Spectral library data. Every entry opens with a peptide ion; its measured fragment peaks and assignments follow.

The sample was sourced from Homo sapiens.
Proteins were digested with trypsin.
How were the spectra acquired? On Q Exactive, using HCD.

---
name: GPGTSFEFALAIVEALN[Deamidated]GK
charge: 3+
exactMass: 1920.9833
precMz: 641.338
peaks:
  136.075: 17.75
  143.118: 3.24
  147.113: 15.01  # y1
  155.081: 3.33  # b2
  157.134: 21.66  # int(AL-28)
  159.092: 11.79
  173.093: 3.40  # int(EA-28)
  173.129: 9.44
  175.119: 13.64
  183.148: 7.71
  185.128: 23.47  # int(AL)
  185.165: 22.63  # int(IV-28)
  197.128: 3.60
  201.087: 4.88  # int(EA)
  201.123: 22.35  # int(VE-28)
  204.134: 55.62  # y2
  211.144: 3.26
  213.159: 11.91  # int(IV)
  215.139: 4.46
  228.134: 4.25
  229.118: 26.05  # int(VE)
  233.164: 4.37
  238.119: 7.62  # int(PGT-18)
  256.129: 3.41  # int(PGT)
  260.197: 3.95
  283.140: 4.16
  295.140: 9.81  # b4-18
  296.161: 3.15
  300.155: 23.71  # int(VEA)
  301.152: 17.26  # y3-18
  313.150: 4.13  # b4
  319.161: 100.00  # y3
  364.154: 3.79
  413.238: 9.06  # int(AIVE)
  414.236: 11.89  # y4-18
  429.198: 3.21  # int(EALN[Deamidated])
  432.245: 31.01  # y4
  441.233: 4.97
  447.702: 3.66
  484.275: 4.39
  485.271: 9.45
  503.282: 31.27  # y5
  539.762: 3.24
  614.312: 11.85  # y6-18
  632.324: 55.47  # y6
  658.282: 9.38  # b7-18
  676.293: 14.22  # b7
  713.376: 4.24  # y7-18
  731.393: 48.39  # y7
  805.348: 5.00  # b8-18
  810.421: 3.88
  823.362: 14.67  # b8
  824.352: 3.15
  844.479: 21.31  # y8
  876.378: 17.08
  894.395: 24.15  # b9
  915.510: 14.26  # y9
  925.506: 5.06
  989.473: 4.11  # b10-18
  990.460: 3.53
  1007.483: 8.85  # b10
  1060.499: 9.68
  1078.522: 13.06  # b11
  1092.601: 4.20
Match probability: 98%

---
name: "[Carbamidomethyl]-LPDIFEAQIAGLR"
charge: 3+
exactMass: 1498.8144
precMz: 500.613
peaks:
  110.071: 6.38
  120.081: 100.00  # Imm-F
  120.903: 3.96
  128.107: 5.27
  129.102: 17.44
  130.086: 4.67
  132.102: 8.54
  136.076: 33.57
  143.118: 45.63  # a1
  147.112: 7.36
  157.133: 6.33  # int(IA-28)
  158.093: 13.87  # y1-17
  159.091: 4.22
  166.086: 19.41
  171.112: 4.50  # b1
  173.129: 12.39
  175.119: 51.56  # y1
  185.128: 5.22  # int(IA)
  197.128: 17.86
  200.103: 14.84  # int(AQ)
  201.123: 27.83  # int(DI-28)
  211.143: 5.85
  213.086: 14.31  # int(PD)
  215.138: 5.09
  229.118: 5.74  # int(DI)
  235.108: 6.99
  242.149: 14.09  # int(QI)
  244.164: 5.18
  268.164: 6.45  # b2
  271.177: 7.66  # y2-17
  274.121: 5.00
  277.117: 4.89  # int(FE)
  281.111: 5.00
  296.376: 3.89
  298.176: 4.55
  300.155: 5.04
  320.202: 5.80
  326.170: 18.93  # int(PDI)
  328.197: 6.27  # y3-17
  338.171: 6.84
  345.224: 38.01  # y3
  346.175: 4.91
  348.152: 4.14
  383.193: 29.00  # b3
  399.234: 6.68  # y4-17
  407.268: 5.55
  409.737: 4.28
  416.261: 90.58  # y4
  437.187: 4.69
  451.251: 8.07
  468.281: 17.66  # a4
  473.242: 6.93  # int(PDIF)
  496.276: 57.03  # b4
  529.345: 55.91  # y5
  640.375: 17.04  # y6-17
  643.344: 8.88  # b5
  651.385: 38.26
  657.400: 8.00  # y6
  728.439: 6.64  # y7
  764.468: 6.53
  772.387: 28.12  # b6
  788.409: 4.11
  843.421: 6.88  # b7
  1164.395: 4.58
Match probability: 90%